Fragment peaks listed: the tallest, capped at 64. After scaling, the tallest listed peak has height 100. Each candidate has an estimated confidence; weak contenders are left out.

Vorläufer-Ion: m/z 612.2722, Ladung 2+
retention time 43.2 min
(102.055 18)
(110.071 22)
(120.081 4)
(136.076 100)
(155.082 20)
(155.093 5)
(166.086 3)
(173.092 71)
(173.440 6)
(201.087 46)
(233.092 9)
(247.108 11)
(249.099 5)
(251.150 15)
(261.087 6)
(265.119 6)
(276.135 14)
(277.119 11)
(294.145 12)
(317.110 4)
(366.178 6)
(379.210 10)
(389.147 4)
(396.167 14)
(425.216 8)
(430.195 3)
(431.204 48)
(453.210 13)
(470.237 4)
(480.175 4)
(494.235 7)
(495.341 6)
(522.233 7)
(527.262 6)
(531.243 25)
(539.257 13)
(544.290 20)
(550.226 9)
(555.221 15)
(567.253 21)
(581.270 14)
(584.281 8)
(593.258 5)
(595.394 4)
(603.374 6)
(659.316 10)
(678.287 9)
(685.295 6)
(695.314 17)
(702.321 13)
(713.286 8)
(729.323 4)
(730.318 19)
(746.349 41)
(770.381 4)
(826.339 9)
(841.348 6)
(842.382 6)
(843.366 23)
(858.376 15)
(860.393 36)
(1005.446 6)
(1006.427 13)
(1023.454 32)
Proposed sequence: AEYNSDLHQF
Confidence in the match: 0.99
Competing matches: none
PTMs: none
Molecular formula: C54H74N14O19
Theoretical neutral mass: 1222.5255 Da
Error: +3.6 ppm
Share of listed intensity explained: 64%
Bond coverage: 8 of 9
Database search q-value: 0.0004
From protein: Mitotic checkpoint serine/threonine-protein kinase BUB1 (BUB1, O43683)
Residues: 76-85
Species: Homo sapiens
Neutral mass: 1222.530 Da
Order not fixed by the main ion series: A1-E2
Marked peaks:
(102.055 18) <immonium E>
(110.071 22) <immonium H>
(120.081 4) <immonium F>
(136.076 100) <immonium Y>
(155.082 20) <unassigned>
(155.093 5) <unassigned>
(166.086 3) <y1>
(173.092 71) <a2>
(173.440 6) <unassigned>
(201.087 46) <b2>
(233.092 9) <unassigned>
(247.108 11) <unassigned>
(249.099 5) <unassigned>
(251.150 15) <internal-LH>
(261.087 6) <unassigned>
(265.119 6) <unassigned>
(276.135 14) <y2-H2O>
(277.119 11) <y2-NH3>
(294.145 12) <y2>
(317.110 4) <internal-NSD>
(366.178 6) <internal-DLH>
(379.210 10) <internal-LHQ>
(389.147 4) <unassigned>
(396.167 14) <unassigned>
(425.216 8) <unassigned>
(430.195 3) <internal-NSDL>
(431.204 48) <y3>
(453.210 13) <internal-SDLH>
(470.237 4) <unassigned>
(480.175 4) <internal-YNSD>
(494.235 7) <internal-DLHQ>
(495.341 6) <unassigned>
(522.233 7) <unassigned>
(527.262 6) <y4-NH3>
(531.243 25) <unassigned>
(539.257 13) <unassigned>
(544.290 20) <y4>
(550.226 9) <unassigned>
(555.221 15) <unassigned>
(567.253 21) <unassigned>
(581.270 14) <unassigned>
(584.281 8) <unassigned>
(593.258 5) <unassigned>
(595.394 4) <unassigned>
(603.374 6) <unassigned>
(659.316 10) <y5>
(678.287 9) <unassigned>
(685.295 6) <unassigned>
(695.314 17) <unassigned>
(702.321 13) <unassigned>
(713.286 8) <unassigned>
(729.323 4) <y6-NH3>
(730.318 19) <unassigned>
(746.349 41) <y6>
(770.381 4) <unassigned>
(826.339 9) <unassigned>
(841.348 6) <unassigned>
(842.382 6) <y7-H2O>
(843.366 23) <y7-NH3>
(858.376 15) <unassigned>
(860.393 36) <y7>
(1005.446 6) <y8-H2O>
(1006.427 13) <y8-NH3>
(1023.454 32) <y8>

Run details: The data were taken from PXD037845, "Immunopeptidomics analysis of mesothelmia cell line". Sample from Homo sapiens. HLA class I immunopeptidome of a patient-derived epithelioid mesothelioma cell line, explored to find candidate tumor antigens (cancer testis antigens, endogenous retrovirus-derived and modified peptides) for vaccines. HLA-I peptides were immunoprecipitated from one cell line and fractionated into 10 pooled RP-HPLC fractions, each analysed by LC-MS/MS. Digestion enzyme: none used. For these measurements the instrument was Orbitrap Fusion.